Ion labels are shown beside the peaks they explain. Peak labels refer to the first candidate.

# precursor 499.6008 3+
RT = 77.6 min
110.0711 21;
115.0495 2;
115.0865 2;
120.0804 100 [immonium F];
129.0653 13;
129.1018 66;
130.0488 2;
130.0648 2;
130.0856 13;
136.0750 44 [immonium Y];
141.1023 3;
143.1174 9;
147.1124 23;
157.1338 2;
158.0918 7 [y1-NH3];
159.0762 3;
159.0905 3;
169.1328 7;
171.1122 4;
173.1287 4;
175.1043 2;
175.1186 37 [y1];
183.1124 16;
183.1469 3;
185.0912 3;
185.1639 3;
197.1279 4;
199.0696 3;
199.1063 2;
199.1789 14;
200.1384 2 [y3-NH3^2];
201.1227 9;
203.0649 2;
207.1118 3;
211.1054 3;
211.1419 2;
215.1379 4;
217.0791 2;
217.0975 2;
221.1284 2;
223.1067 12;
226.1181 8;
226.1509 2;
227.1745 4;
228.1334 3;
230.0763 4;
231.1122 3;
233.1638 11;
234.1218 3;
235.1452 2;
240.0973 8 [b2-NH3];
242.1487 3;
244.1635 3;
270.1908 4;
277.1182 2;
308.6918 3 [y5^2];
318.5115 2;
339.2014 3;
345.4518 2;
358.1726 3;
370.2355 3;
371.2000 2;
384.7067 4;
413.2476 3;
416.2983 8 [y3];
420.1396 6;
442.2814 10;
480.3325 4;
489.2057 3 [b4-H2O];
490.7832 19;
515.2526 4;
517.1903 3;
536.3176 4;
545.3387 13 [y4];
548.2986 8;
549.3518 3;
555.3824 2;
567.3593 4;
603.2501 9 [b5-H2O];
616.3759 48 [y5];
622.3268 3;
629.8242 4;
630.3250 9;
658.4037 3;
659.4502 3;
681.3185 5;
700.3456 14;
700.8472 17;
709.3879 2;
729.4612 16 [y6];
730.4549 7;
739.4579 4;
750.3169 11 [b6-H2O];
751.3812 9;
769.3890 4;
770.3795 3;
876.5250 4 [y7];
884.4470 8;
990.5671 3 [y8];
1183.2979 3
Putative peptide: QQSYNFLAEIKR
Match probability: 99%
Theoretical neutral mass: 1495.7783 Da | Matched intensity: 38% | Cleavages seen: 7 of 11 | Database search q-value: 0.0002 | Protein: Vesicle-associated membrane protein 7 (MEDL_2442, A0A8S3PT60) | Species: Mytilus edulis | Neutral mass: 1495.781 Da | Residues whose order the peaks leave open: Q1-Y4, I10-K11

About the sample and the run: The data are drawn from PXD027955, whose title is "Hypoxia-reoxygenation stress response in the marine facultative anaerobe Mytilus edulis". Material from Mytilus edulis was analysed. The sample: material: digestive gland mitochondria; extract: phosphoprotein enrichment; treatment: normoxic control. The protease here was trypsin. The measurements were made on Q Exactive.